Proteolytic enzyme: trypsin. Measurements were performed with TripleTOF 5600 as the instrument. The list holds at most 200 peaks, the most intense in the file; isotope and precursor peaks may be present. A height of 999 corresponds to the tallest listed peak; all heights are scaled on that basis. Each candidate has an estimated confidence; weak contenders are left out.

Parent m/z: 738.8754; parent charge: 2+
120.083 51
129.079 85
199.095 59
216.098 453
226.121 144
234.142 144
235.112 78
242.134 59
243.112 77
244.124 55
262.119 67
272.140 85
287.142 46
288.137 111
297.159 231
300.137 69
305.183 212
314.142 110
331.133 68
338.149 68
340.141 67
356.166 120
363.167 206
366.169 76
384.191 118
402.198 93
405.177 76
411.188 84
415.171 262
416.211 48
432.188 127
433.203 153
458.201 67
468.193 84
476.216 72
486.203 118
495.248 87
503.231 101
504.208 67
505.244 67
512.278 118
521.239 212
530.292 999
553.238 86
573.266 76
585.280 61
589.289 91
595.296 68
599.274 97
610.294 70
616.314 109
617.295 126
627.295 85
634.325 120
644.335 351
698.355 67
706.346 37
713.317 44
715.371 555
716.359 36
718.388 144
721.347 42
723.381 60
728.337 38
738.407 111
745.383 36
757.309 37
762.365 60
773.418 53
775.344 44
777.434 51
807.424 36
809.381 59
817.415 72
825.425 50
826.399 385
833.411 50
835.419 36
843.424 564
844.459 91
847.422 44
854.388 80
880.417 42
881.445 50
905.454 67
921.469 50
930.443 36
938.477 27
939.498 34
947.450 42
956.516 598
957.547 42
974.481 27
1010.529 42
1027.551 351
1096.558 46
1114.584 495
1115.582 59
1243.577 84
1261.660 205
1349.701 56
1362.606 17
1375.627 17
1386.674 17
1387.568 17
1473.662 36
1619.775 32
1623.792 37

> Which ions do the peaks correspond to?
y2 234.142, y3 305.183, y5 530.292, y6 644.335, y7 715.371, y8 843.424, y9 956.516, y10 1027.551, y11 1114.584, y12 1261.660, b2 216.098, b3 363.167, b5 521.239, b6 634.325, b7 762.365, b8 833.411, b9 947.450, y4-NH3 416.211, y5-H2O 512.278, y7-NH3 698.355, y8-H2O 825.425, y8-NH3 826.399, y9-NH3 939.498, y10-NH3 1010.529, y11-H2O 1096.558, b4-H2O 432.188, b5-H2O 503.231, b5-NH3 504.208, b6-H2O 616.314, b6-NH3 617.295, b9-NH3 930.443, internal NF 262.119, immonium F 120.083, y11 13C 1115.582

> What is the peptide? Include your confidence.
{"TNFSALQANPQASK": "confident"}

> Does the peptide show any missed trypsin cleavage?
Missed cleavages: none.

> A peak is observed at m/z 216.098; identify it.
What appears at m/z 216.098 is b2, namely the first 2 residues (TN), charge 1+.